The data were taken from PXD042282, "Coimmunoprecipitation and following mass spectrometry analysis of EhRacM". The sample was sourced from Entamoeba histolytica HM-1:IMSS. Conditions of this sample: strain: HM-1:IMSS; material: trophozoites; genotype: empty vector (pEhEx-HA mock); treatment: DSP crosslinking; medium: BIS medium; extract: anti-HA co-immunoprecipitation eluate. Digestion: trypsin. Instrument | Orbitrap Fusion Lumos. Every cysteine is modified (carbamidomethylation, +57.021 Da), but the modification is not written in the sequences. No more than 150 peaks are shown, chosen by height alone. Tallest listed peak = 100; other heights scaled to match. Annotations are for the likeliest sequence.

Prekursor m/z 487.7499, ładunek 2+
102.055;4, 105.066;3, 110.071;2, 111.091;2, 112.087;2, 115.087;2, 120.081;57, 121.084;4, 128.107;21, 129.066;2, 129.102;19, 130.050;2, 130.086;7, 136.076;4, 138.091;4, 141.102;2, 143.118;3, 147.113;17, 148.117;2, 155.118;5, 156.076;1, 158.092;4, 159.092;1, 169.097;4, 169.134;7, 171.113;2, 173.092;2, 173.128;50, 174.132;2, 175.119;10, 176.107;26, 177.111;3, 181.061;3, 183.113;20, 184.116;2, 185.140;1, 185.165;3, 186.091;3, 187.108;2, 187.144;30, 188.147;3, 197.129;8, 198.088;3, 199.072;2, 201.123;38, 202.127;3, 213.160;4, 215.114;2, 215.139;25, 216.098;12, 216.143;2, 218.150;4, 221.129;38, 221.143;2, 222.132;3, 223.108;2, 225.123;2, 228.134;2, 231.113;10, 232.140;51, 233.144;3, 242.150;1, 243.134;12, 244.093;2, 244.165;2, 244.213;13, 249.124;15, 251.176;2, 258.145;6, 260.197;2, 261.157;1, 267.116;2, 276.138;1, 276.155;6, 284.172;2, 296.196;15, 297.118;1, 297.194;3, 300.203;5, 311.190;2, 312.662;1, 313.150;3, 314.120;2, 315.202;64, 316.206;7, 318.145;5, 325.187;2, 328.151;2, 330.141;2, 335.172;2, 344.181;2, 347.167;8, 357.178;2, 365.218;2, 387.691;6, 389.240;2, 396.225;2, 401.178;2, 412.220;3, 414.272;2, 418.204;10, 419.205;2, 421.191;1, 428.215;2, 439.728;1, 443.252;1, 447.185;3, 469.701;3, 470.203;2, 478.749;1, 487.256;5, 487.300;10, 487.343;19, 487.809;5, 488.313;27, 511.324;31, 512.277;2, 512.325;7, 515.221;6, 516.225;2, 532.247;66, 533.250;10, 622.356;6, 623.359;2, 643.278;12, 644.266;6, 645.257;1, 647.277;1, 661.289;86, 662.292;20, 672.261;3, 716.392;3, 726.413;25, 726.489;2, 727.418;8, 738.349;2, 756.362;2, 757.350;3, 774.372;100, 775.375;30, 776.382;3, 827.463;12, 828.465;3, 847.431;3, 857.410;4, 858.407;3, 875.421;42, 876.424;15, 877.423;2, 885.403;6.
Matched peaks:
| m/z | ion |
|---|---|
| 175.119 | y1 |
| 232.140 | y2 |
| 347.167 | y3 |
| 418.204 | y4 |
| 532.247 | y5 |
| 661.289 | y6 |
| 774.372 | y7 |
| 387.691 | y7++ |
| 875.421 | y8 |
| 201.123 | b2 |
| 443.252 | b4 |
| 158.092 | y1-NH3 |
| 215.114 | y2-NH3 |
| 330.141 | y3-NH3 |
| 401.178 | y4-NH3 |
| 515.221 | y5-NH3 |
| 643.278 | y6-H2O |
| 644.266 | y6-NH3 |
| 756.362 | y7-H2O |
| 757.350 | y7-NH3 |
| 857.410 | y8-H2O |
| 183.113 | b2-H2O |
| 296.196 | b3-H2O |
| 173.128 | a2 |
| 187.144 | int. TL-CO |
| 197.129 | int. TL-H2O |
| 215.139 | int. TL |
| 216.098 | int. EN-CO |
| 225.123 | int. LE-H2O |
| 243.134 | int. LE |
| 244.093 | int. EN |
| 344.181 | int. TLE |
| 357.178 | int. LEN |
| 428.215 | int. LENA |
| 102.055 | imm. E |
| 112.087 | imm. R-NH3 |
| 174.132 | a2 13C |
| 184.116 | b2-H2O 13C |
| 188.147 | int. TL-CO 13C |
| 202.127 | b2 13C |
| 216.143 | int. TL 13C |
| 233.144 | y2 13C |
| 419.205 | y4 13C |
| 516.225 | y5-NH3 13C |
| 533.250 | y5 13C |
| 662.292 | y6 13C |
| 775.375 | y7 13C |
| 776.382 | y7 13C2 |
| 858.407 | y8-H2O 13C |
| 876.424 | y8 13C |
| 877.423 | y8 13C2 |
Best hit: VTLENADGR
Est. probability: 0.99
Other possibilities: nothing close
Monoisotopic mass: 973.4829 Da | Precursor mass error: +2.4 ppm | Bond coverage: 8 of 8 | Organism: Entamoeba histolytica | Neutral mass: 973.485 Da
Probably mixed in: FTSQPVPAK/2 at m/z 487.77, with y1 147.113, y2 218.150, b2 249.124, y3 315.202, y4 414.272, y5 511.324, y7 726.413, y8 827.463